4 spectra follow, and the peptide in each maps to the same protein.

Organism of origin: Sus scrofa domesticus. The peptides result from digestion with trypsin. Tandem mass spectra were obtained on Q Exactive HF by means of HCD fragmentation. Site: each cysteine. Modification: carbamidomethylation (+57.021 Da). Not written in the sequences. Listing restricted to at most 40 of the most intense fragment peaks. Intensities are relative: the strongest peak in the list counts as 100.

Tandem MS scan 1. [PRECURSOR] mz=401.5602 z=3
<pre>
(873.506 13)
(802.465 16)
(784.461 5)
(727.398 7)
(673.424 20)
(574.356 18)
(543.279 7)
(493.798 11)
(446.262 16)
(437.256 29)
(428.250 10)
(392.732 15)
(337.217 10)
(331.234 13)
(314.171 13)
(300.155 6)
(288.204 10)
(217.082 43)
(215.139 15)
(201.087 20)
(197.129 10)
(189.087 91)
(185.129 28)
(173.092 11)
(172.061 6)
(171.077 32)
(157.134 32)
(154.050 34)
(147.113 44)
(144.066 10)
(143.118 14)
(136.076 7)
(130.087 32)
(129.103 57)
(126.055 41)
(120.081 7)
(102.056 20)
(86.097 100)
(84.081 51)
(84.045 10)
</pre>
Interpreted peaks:
* 147.11 = y1
* 331.23 = y3
* 446.26 = y4
* 574.36 = y5
* 673.42 = y6
* 337.22 = y6^2+
* 802.47 = y7
* 873.51 = y8
* 437.26 = y8^2+
* 493.80 = y9^2+
* 217.08 = b2
* 129.10 = y1-18
* 130.09 = y1-17
* 428.25 = y4-18
* 784.46 = y7-18
* 392.73 = y7-18^2+
* 189.09 = a2
* 157.13 = internal-LA-28
* 173.09 = internal-AE-28
* 185.13 = internal-LA
* 201.09 = internal-AE
* 300.16 = internal-AEV
* 314.17 = internal-ELA
* 84.05 = immonium E-18
* 84.08 = immonium K-17
* 86.10 = immonium L/I
* 102.06 = immonium E
Top hit: SELAEVKDALK
How sure: 0.99

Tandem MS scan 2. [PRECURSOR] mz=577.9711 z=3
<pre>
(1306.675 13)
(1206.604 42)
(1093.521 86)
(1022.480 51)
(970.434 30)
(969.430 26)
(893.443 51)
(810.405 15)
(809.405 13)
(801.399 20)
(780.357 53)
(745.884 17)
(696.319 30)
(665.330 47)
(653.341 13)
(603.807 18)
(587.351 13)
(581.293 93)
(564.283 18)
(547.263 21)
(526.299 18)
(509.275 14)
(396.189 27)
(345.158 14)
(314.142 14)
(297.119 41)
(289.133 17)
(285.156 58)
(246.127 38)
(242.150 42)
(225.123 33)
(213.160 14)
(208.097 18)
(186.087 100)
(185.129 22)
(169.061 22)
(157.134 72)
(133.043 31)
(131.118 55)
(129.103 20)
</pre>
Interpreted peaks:
* 564.28 = y4
* 665.33 = y5
* 780.36 = y6
* 893.44 = y7
* 1022.48 = y8
* 1093.52 = y9
* 547.26 = y9^2+
* 1206.60 = y10
* 603.81 = y10^2+
* 653.34 = y11^2+
* 745.88 = y13^2+
* 242.15 = b2
* 526.30 = b5
* 129.10 = y1-18
* 801.40 = y14-17^2+
* 225.12 = b2-17
* 509.28 = b5-17
* 157.13 = internal-LA-28
* 185.13 = internal-LA
* 186.09 = internal-QG
* 213.16 = internal-VL
* 285.16 = internal-GQV
* 289.13 = internal-CK
* 133.04 = immonium C(cam)
Top hit: LQGQVLAELDTCKEK
How sure: 0.99

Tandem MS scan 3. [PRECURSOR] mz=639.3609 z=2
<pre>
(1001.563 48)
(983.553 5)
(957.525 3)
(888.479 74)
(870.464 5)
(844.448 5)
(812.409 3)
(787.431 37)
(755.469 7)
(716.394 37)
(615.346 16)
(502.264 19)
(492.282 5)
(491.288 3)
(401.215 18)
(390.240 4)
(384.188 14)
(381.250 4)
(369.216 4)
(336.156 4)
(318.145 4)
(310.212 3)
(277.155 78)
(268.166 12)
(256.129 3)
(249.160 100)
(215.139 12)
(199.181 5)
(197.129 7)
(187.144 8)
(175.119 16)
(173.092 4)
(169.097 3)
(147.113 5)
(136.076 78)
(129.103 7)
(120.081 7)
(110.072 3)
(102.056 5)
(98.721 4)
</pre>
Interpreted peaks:
* 175.12 = y1
* 401.22 = y3
* 502.26 = y4
* 615.35 = y5
* 716.39 = y6
* 787.43 = y7
* 888.48 = y8
* 1001.56 = y9
* 277.16 = b2
* 390.24 = b3
* 491.29 = b4
* 384.19 = y3-17
* 870.46 = y8-18
* 983.55 = y9-18
* 492.28 = y9-18^2+
* 249.16 = a2
* 173.09 = internal-TA
* 187.14 = internal-IT-28
* 197.13 = internal-IT-18
* 215.14 = internal-IT
* 102.06 = immonium E
* 136.08 = immonium Y
Top hit: YLITATLTPER
How sure: 0.99

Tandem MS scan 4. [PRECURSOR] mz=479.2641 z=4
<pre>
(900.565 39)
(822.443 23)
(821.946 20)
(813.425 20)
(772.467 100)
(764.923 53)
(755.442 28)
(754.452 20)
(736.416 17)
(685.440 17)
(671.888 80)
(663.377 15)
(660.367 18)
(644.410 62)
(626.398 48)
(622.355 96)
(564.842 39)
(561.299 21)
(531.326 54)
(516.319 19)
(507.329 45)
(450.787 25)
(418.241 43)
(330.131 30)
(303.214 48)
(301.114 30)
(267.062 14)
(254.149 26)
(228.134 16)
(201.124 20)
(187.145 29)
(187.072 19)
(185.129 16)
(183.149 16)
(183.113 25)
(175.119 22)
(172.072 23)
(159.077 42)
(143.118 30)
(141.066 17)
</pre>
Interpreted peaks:
* 303.21 = y2
* 418.24 = y3
* 531.33 = y4
* 644.41 = y5
* 772.47 = y6
* 900.57 = y7
* 450.79 = y7^2+
* 507.33 = y8^2+
* 564.84 = y9^2+
* 622.36 = y10^2+
* 671.89 = y11^2+
* 736.42 = y12^2+
* 764.92 = y13^2+
* 821.95 = y14^2+
* 159.08 = b2
* 626.40 = y5-18
* 754.45 = y6-18
* 755.44 = y6-17
* 663.38 = y11-17^2+
* 813.43 = y14-17^2+
* 141.07 = b2-18
* 254.15 = b3-18
* 172.07 = internal-NG
* 187.07 = internal-GE
* 228.13 = internal-IN
* 301.11 = internal-NGE
* 330.13 = internal-VDD
* 822.44 = y14^2+ iso1
Top hit: GTINGEVDDLKQLLDRK
How sure: 0.99

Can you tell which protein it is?
EMILIN-2 (EMILIN2, A0A0B8RTQ8).

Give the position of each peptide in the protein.
SELAEVKDALK (188-198), GTINGEVDDLKQLLDRK (401-417), LQGQVLAELDTCKEK (599-613), YLITATLTPER (899-909).

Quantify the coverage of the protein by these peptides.
The peptides include 54 of the 1000 residues of the protein (5%).